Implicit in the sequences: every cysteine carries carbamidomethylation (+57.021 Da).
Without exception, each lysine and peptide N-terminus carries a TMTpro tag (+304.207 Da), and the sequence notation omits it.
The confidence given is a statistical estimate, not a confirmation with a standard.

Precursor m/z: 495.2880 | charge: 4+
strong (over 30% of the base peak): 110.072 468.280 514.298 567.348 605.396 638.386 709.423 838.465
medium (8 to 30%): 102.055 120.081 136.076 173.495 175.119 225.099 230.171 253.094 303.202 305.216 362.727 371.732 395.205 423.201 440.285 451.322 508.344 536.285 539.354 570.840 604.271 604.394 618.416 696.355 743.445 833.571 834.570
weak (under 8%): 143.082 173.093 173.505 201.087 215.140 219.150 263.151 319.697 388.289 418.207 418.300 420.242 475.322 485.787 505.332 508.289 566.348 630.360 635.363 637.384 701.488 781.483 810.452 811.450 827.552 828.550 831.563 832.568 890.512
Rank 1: YVAAELGLDHPGK
P(correct): 0.99
Modified residues: only the fixed ones | Calculated monoisotopic mass: 1977.1181 Da | Error: +2.4 ppm | From protein: Uridine phosphorylase 1 (Upp1, P52624) | Residues: 72-84 | Stretches of unproven order: L8-D9
Fragment annotation: immonium E at 102.06 | immonium H at 110.07 | immonium Y at 136.08 | int(AA) at 143.08 | int(AE-CO) at 173.09 | int(AE) at 201.09 | int(DH-CO) at 225.10 | int(DH) at 253.09 | y3^2 at 303.20 | cleaved tag at 305.22 | y4^2 at 371.73 | y5-H2O^2 at 420.24 | int(GLDH) at 423.20 | a1 at 440.29 | y1 at 451.32 | b1 at 468.28 | y6^2 at 485.79 | y2 at 508.34 | y7^2 at 514.30 | a2 at 539.35 | b2 at 567.35 | y8^2 at 570.84 | y3 at 605.40 | y9^2 at 635.36 | b3 at 638.39 | b4 at 709.42 | b5 at 838.47

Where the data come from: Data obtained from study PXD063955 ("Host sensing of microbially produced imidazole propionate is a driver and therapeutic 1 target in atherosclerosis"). Derived from Mus musculus. Protein digestion was performed with trypsin. These are HCD spectra acquired on Orbitrap Fusion.